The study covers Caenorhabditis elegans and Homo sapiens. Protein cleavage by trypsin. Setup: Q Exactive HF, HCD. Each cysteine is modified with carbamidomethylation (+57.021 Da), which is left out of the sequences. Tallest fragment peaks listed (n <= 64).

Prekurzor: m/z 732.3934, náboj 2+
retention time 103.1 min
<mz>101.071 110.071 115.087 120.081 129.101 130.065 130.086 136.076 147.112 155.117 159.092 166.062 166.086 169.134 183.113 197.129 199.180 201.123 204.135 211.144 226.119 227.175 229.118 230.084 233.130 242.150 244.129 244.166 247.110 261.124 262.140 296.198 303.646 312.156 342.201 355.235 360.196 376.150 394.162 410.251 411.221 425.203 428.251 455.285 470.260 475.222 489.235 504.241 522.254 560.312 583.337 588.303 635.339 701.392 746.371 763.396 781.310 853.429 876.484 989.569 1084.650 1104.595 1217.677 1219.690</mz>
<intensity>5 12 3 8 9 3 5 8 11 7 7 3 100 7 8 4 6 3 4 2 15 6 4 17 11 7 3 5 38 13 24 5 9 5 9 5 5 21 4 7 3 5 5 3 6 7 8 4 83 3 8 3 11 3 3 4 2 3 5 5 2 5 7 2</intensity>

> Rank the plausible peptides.
VM(ox)LDLLQIPYDK
Confidence: confident
Other contenders: none

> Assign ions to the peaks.
147.112 y(1)
262.140 y(2)
425.203 y(3)
522.254 y(4)
635.339 y(5)
763.396 y(6)
876.484 y(7)
989.569 y(8)
1104.595 y(9)
1217.677 y(10)
247.110 b(2)
360.196 b(3)
475.222 b(4)
588.303 b(5)
701.392 b(6)
129.101 y(1)-H2O
130.086 y(1)-NH3
244.129 y(2)-H2O
504.241 y(4)-H2O
746.371 y(6)-NH3
183.113 b(2)-CH4SO
296.198 b(3)-CH4SO
411.221 b(4)-CH4SO
560.312 a(5)
342.201 internal LDL
355.235 internal LLQ
376.150 internal M(ox)LD
455.285 internal LDLL
470.260 internal DLLQ
489.235 internal M(ox)LDL
101.071 imm(Q)
136.076 imm(Y)

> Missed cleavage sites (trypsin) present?
Count: 0.

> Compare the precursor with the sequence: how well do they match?
m/z (calc) = 732.3944; error = -1.3 ppm.

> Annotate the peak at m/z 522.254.
m/z 522.254, ion y(4), the last 4 residues (PYDK), charge 1+.

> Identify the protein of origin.
Inositol 1,4,5-trisphosphate-gated calcium channel ITPR3 (ITPR3, Q14573, Homo sapiens), residues 1205 to 1216.